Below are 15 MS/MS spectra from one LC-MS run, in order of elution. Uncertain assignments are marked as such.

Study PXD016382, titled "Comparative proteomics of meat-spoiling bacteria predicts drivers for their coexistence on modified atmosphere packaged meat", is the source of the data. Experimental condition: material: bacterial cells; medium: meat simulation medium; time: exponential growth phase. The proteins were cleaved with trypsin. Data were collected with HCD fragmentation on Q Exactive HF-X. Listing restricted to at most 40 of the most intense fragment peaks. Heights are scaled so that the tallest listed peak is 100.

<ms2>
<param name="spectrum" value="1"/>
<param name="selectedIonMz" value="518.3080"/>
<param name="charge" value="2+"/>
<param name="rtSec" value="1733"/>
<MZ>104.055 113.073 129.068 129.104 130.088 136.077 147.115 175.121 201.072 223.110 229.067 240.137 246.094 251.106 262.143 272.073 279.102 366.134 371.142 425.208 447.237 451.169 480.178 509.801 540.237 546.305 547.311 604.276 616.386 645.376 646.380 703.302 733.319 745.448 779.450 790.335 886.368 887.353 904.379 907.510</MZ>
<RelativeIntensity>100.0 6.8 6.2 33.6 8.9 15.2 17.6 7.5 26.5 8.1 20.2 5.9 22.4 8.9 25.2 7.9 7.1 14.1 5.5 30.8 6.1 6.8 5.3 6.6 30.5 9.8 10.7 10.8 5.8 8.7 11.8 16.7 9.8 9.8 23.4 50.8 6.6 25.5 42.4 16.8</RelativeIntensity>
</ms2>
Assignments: 175.121 y1 | 616.386 y5 | 779.450 y6 | 907.510 y7 | 240.137 b2-17 | 136.077 imm Y
Candidates:
1. KQYQVLTR | 90%
Modified residues: none | Formula: C46H78N14O13 | Error: +13.7 ppm

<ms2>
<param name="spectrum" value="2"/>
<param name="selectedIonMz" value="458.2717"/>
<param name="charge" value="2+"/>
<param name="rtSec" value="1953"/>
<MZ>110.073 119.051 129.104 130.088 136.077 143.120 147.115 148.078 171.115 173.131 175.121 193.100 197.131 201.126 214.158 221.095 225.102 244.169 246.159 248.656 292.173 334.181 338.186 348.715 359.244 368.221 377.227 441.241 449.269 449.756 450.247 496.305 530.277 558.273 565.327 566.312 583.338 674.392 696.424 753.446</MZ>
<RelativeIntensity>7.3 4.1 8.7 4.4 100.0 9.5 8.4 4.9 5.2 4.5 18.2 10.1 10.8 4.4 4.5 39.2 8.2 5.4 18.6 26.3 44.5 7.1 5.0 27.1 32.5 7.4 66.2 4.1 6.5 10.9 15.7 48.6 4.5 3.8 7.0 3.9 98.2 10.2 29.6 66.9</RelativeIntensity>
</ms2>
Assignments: 147.115 y1 | 674.392 y6 | 130.088 y1-17 | 214.158 a2 | 449.269 precursor-18^2 | 449.756 precursor-17^2
Candidates:
1. QISNNLVK | 90%
Modified residues: none | Formula: C39H70N12O13 | Error: +11.3 ppm | Protein: Probable potassium transport system protein Kup (kup, A0AB35FW06)

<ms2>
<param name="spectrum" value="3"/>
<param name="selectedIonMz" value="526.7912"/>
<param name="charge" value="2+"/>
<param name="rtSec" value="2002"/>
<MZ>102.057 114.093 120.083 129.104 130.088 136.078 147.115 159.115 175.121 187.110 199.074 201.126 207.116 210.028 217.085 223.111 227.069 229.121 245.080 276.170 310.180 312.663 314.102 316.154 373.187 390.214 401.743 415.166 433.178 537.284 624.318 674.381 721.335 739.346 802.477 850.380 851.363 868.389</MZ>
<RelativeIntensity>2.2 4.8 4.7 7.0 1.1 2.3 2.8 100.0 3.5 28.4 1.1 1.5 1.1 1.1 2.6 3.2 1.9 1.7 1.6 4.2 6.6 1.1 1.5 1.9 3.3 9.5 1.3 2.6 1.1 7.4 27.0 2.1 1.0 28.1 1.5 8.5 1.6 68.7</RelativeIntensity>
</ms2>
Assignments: 147.115 y1 | 674.381 y6 | 802.477 y7 | 401.743 y7^2 | 130.088 y1-17 | 201.126 y2-17 | 223.111 a2 | 136.078 imm Y
Candidates:
1. SYKLEDVAK | 90%
Modified residues: none | Formula: C47H77N11O16 | Error: +12.2 ppm

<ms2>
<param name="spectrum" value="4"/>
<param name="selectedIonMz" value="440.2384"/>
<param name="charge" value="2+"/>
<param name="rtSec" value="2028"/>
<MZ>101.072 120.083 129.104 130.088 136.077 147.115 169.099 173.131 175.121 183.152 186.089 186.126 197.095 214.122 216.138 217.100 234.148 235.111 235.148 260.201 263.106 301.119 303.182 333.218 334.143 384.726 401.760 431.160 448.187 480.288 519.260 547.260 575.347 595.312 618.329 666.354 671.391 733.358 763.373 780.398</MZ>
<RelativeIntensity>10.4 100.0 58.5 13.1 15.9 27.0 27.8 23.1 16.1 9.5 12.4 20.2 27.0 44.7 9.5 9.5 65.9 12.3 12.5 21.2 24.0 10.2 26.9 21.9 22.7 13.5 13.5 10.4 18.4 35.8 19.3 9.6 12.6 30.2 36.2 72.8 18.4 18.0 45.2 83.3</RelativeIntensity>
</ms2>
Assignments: 147.115 y1 | 234.148 y2 | 333.218 y3 | 480.288 y4 | 595.312 y5 | 666.354 y6 | 780.398 y7 | 214.122 b2 | 547.260 b5 | 733.358 b7 | 129.104 y1-18 | 130.088 y1-17 | 216.138 y2-18 | 763.373 y7-17 | 197.095 b2-17 | 186.126 a2 | 519.260 a5 | 186.089 internal NA | 235.111 internal DF-28 | 263.106 internal DF | 301.119 internal NAD | 334.143 internal ADF | 448.187 internal NADF | 120.083 imm F
Candidates:
1. VNADFVSK | 99%
Modified residues: none | Formula: C39H62N10O13 | Error: +14.2 ppm | Protein: tRNA(Ile)-lysidine synthase (tilS, A0AB35G1N2)

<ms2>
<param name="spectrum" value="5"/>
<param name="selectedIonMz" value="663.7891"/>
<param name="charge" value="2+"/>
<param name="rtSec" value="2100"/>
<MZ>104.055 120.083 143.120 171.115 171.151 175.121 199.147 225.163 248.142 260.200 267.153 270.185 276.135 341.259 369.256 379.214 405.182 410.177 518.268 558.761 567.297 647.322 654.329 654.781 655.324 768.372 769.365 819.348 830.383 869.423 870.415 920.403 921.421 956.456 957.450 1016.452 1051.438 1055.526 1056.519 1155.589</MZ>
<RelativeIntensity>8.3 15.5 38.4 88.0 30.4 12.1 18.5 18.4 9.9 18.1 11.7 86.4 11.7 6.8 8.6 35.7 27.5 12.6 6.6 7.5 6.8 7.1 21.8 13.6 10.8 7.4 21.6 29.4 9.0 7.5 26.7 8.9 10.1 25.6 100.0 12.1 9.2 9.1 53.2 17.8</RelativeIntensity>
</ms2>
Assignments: 819.348 y7 | 410.177 y7^2 | 920.403 y8 | 1051.438 y9 | 276.135 b2 | 248.142 a2 | 654.781 precursor-18^2 | 104.055 imm M | 120.083 imm F
Candidates:
1. QFMTPDSDEEK | 90%
Modified residues: none | Formula: C55H83N13O23S | Error: +14.4 ppm
Probably mixed in: AVVVSTNSGYTAR, 2+, precursor 662.86. Ions: 171.115 b2 | 175.121 y1 | 270.185 b3 | 369.256 b4 | 567.297 y5 | 654.329 y6 | 768.372 y7 | 869.423 y8 | 956.456 y9 | 1055.526 y10

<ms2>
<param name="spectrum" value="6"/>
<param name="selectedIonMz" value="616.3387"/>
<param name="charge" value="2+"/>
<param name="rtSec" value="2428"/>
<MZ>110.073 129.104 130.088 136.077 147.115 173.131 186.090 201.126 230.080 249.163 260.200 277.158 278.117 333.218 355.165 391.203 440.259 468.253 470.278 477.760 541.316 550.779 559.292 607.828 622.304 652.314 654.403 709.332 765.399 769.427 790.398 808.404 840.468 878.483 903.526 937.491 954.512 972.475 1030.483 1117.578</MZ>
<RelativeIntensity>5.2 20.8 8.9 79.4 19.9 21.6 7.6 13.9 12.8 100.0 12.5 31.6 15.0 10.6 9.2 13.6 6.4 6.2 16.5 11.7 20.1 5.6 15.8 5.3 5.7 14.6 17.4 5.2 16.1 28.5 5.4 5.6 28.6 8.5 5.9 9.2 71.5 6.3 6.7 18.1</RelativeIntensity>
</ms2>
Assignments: 147.115 y1 | 260.200 y2 | 903.526 y8 | 230.080 b2 | 972.475 b9 | 129.104 y1-18 | 130.088 y1-17 | 607.828 precursor-17^2
Candidates:
1. DNVKDTIADLK | 90%
Modified residues: none | Formula: C52H90N14O20 | Error: +14.0 ppm

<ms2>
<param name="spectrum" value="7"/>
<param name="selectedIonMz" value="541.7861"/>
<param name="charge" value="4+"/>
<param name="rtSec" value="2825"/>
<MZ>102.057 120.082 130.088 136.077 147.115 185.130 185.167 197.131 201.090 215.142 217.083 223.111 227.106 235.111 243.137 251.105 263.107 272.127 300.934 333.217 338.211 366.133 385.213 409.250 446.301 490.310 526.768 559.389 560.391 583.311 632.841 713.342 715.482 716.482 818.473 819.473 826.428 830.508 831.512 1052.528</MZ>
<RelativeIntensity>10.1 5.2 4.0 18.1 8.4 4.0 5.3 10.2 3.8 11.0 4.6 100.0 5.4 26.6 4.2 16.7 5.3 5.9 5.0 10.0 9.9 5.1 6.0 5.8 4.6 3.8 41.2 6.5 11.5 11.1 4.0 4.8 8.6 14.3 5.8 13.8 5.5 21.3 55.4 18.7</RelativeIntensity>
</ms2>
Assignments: 147.115 y1 | 713.342 y5 | 826.428 y6 | 1052.528 y8 | 526.768 y8^2 | 583.311 y9^2 | 632.841 y10^2 | 243.137 b2 | 130.088 y1-17 | 338.211 b3-18 | 409.250 b4-18 | 102.057 a1 | 215.142 a2 | 272.127 internal AAE | 385.213 internal LAAE | 136.077 imm Y
Candidates:
1. EILAAEGSEVLPEIHEHYK | 90%
Modified residues: none | Formula: C97H150N24O32 | Error: +14.1 ppm
Probably mixed in: SYDGVLISVK, 2+, precursor 540.81. Ions: 251.105 b2 | 333.217 y3 | 366.133 b3 | 446.301 y4 | 559.389 y5 | 715.482 y7 | 830.508 y8

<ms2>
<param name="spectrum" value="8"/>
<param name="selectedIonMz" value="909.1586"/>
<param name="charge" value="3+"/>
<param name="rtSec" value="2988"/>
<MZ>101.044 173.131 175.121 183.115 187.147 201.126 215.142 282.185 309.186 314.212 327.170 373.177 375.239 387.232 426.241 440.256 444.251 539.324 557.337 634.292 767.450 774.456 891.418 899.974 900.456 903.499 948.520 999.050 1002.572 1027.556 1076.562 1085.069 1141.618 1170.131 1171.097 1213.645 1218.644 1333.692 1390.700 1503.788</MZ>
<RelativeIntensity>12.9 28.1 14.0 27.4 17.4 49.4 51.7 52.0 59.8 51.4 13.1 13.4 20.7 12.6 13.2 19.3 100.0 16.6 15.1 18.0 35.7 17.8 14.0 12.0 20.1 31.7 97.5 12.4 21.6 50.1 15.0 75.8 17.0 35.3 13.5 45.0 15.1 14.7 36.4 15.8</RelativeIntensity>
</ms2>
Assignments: 948.520 y17^2 | 999.050 y18^2 | 1027.556 y19^2 | 1170.131 y22^2 | 1213.645 y23^2 | 201.126 b2 | 387.232 b4 | 444.251 b5 | 557.337 b6 | 899.974 b18^2 | 1085.069 b21^2 | 1141.618 b22^2 | 183.115 b2-18 | 282.185 b3-18 | 426.241 b5-18 | 539.324 b6-18 | 1076.562 b21-17^2 | 173.131 a2 | 373.177 internal SGID
Candidates:
1. VTVSGIDGTPNQTTAIDKIEQIPAEK | 90%
Modified residues: none | Formula: C117H197N31O43 | Error: +13.1 ppm

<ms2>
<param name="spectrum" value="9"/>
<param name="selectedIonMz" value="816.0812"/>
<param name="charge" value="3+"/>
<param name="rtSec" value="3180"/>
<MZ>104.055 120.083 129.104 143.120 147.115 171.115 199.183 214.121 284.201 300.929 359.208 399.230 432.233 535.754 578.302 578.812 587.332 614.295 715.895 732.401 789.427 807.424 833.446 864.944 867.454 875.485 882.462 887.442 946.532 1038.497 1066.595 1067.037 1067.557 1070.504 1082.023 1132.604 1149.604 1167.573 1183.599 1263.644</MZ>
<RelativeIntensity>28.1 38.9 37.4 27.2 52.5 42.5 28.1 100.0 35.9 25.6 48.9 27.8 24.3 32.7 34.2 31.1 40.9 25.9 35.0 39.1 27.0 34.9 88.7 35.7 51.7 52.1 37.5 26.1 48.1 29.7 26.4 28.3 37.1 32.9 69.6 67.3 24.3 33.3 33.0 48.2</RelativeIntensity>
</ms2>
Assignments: 147.115 y1 | 732.401 y6 | 833.446 y7 | 946.532 y8 | 1132.604 y10 | 1263.644 y11 | 864.944 y15^2 | 1038.497 y18^2 | 1082.023 y19^2 | 171.115 b2 | 284.201 b3 | 1070.504 b10 | 535.754 b10^2 | 1183.599 b11 | 129.104 y1-18 | 143.120 a2 | 104.055 imm M
Candidates:
1. LGISDTMHNTLMGELTENDKVK | 99%
Modified residues: none | Formula: C102H172N28O37S2 | Error: +13.8 ppm

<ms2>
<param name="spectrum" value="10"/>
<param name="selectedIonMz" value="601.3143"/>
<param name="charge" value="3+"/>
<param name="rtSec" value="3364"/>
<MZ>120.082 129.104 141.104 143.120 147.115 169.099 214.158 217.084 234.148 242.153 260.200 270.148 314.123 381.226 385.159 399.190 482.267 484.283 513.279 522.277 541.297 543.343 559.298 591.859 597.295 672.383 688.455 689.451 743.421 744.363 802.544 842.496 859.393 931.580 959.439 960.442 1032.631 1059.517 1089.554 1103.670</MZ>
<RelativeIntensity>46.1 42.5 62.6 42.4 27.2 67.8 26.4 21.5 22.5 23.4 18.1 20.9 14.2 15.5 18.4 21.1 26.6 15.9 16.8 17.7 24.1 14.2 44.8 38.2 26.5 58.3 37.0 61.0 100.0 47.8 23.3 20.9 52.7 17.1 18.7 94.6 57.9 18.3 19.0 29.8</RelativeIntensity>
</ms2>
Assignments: 147.115 y1 | 234.148 y2 | 482.267 y4 | 597.295 y5 | 744.363 y6 | 859.393 y7 | 960.442 y8 | 1059.517 y9 | 559.298 b5 | 672.383 b6 | 743.421 b7 | 842.496 b8 | 129.104 y1-18 | 217.084 internal TD | 120.082 imm F
Candidates:
1. KMLADIAVTDFDTFSK | 99%
Modified residues: none | Formula: C81H128N18O26S | Error: +13.5 ppm | Protein: Large ribosomal subunit protein bL20 (rplT, A0AB35FYJ0)

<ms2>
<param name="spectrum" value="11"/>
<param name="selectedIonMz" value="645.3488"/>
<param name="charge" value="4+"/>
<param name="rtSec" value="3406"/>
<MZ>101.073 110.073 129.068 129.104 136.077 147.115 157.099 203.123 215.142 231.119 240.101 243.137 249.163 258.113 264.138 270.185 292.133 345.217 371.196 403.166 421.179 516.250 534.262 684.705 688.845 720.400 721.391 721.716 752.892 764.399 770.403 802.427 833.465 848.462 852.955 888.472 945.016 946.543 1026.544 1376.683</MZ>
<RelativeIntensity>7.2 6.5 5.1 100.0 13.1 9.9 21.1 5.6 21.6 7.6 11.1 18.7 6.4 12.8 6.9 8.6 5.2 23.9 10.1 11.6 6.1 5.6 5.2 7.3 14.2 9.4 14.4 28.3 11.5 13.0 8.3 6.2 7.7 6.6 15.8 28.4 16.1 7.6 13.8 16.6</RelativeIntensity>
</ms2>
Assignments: 147.115 y1 | 345.217 y3 | 720.400 y6 | 848.462 y7 | 1376.683 y11 | 688.845 y11^2 | 752.892 y12^2 | 802.427 y13^2 | 852.955 y14^2 | 888.472 y15^2 | 945.016 y16^2 | 1026.544 y17^2 | 684.705 y17^3 | 770.403 y19^3 | 157.099 b2 | 270.185 b3 | 129.104 a2 | 215.142 internal IE-28 | 240.101 internal EQ-18 | 243.137 internal IE | 258.113 internal EQ | 264.138 internal QY-28 | 292.133 internal QY | 371.196 internal IEQ | 403.166 internal EQY-18 | 421.179 internal EQY | 534.262 internal IEQY | 101.073 imm Q | 110.073 imm H | 136.077 imm Y
Candidates:
1. GVIEQYLATVKPMYHQFVEPTK | 99%
Modified residues: none | Formula: C120H184N28O33S | Error: +13.9 ppm

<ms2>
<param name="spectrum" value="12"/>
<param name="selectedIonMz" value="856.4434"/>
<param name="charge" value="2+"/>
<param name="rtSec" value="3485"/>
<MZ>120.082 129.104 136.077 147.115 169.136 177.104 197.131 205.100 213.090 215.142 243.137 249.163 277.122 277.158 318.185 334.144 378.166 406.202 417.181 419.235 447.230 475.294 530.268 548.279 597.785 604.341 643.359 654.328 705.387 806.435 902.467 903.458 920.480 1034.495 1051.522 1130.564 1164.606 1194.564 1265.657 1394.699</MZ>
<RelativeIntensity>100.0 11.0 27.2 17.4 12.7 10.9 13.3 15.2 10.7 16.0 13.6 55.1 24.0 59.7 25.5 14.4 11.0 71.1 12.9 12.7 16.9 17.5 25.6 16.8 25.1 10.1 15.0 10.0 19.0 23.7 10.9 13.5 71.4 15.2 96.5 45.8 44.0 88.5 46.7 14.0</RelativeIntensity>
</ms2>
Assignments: 147.115 y1 | 475.294 y4 | 604.341 y5 | 705.387 y6 | 806.435 y7 | 920.480 y8 | 1051.522 y9 | 1164.606 y10 | 1265.657 y11 | 1394.699 y12 | 318.185 b3 | 447.230 b4 | 548.279 b5 | 129.104 y1-18 | 902.467 y8-18 | 903.458 y8-17 | 1034.495 y9-17 | 530.268 b5-18 | 643.359 b6-18 | 419.235 a4 | 177.104 internal GF-28 | 197.131 internal TL-18 | 205.100 internal GF | 215.142 internal TL | 277.122 internal FE | 334.144 internal GFE | 120.082 imm F
Candidates:
1. LGFETLMNTTENTLK | 99%
Modified residues: none | Formula: C74H122N18O26S | Error: +13.1 ppm | Protein: Glutamate--cysteine ligase (KII88_04925, A0AB35FZD6)

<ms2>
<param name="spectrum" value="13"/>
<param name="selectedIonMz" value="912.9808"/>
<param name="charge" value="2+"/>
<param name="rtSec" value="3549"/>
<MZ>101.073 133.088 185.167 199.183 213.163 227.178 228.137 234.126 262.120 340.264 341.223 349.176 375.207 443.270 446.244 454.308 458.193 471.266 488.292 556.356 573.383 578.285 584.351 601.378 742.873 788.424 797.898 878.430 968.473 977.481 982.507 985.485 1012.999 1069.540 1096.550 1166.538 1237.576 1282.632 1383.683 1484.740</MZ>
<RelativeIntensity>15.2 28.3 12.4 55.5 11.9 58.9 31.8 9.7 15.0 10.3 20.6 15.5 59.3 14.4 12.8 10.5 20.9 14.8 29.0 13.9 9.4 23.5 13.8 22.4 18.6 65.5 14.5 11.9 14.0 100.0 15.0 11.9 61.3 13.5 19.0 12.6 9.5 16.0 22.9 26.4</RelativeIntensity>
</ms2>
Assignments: 985.485 y8 | 1484.740 y13 | 742.873 y13^2 | 213.163 b2 | 341.223 b3 | 797.898 y14-18^2 | 185.167 a2 | 101.073 imm Q
Candidates:
1. IVQPGMTLFDTATQFR | 60%

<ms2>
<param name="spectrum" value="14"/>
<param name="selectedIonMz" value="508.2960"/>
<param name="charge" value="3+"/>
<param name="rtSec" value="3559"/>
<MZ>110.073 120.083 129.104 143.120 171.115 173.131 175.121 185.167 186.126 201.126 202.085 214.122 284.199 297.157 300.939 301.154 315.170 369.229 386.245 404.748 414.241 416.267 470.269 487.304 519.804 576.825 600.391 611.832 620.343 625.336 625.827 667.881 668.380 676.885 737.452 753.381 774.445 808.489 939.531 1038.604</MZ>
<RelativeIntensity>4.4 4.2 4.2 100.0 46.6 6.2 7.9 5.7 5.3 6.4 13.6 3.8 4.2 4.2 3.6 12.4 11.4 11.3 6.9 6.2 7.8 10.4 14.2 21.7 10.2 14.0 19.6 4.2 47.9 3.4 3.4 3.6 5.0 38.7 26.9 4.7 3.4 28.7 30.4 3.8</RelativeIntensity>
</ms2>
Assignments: 175.121 y1 | 416.267 y4 | 487.304 y5 | 600.391 y6 | 737.452 y7 | 369.229 y7^2 | 808.489 y8 | 404.748 y8^2 | 939.531 y9 | 470.269 y9^2 | 1038.604 y10 | 519.804 y10^2 | 576.825 y11^2 | 620.343 y12^2 | 676.885 y13^2 | 171.115 b2 | 284.199 b3 | 611.832 y12-17^2 | 667.881 y13-18^2 | 143.120 a2 | 173.131 internal LS-28 | 186.126 internal NV-28 | 201.126 internal LS | 202.085 internal SN | 214.122 internal NV | 297.157 internal LSN-18 | 301.154 internal SNV | 315.170 internal LSN | 414.241 internal VLSN | 110.073 imm H | 668.380 y13-18^2 13C
Candidates:
1. AVLSNVMAHLAGALR | 99%
Modified residues: none | Formula: C66H115N21O18S | Error: +13.9 ppm

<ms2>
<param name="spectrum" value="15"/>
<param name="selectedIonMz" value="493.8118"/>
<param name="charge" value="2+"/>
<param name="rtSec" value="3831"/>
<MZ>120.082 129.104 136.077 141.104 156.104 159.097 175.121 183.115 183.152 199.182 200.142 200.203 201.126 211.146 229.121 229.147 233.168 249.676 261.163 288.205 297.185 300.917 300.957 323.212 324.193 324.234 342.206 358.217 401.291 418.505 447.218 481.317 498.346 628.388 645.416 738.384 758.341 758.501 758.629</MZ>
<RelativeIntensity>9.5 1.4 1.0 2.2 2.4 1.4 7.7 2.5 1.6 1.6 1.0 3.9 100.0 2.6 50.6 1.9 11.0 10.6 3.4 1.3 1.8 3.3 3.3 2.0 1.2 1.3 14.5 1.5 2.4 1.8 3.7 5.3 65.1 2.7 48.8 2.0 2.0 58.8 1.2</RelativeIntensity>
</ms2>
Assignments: 175.121 y1 | 288.205 y2 | 401.291 y3 | 498.346 y4 | 249.676 y4^2 | 645.416 y5 | 323.212 y5^2 | 758.501 y6 | 229.121 b2 | 342.206 b3 | 481.317 y4-17 | 628.388 y5-17 | 324.193 b3-18 | 201.126 a2 | 183.152 internal PL-28 | 211.146 internal PL | 233.168 internal LF-28 | 261.163 internal LF | 324.234 internal PLI | 358.217 internal LFP | 120.082 imm F
Candidates:
1. DILFPLIR | 99%
Modified residues: none | Formula: C48H79N11O11 | Error: +13.2 ppm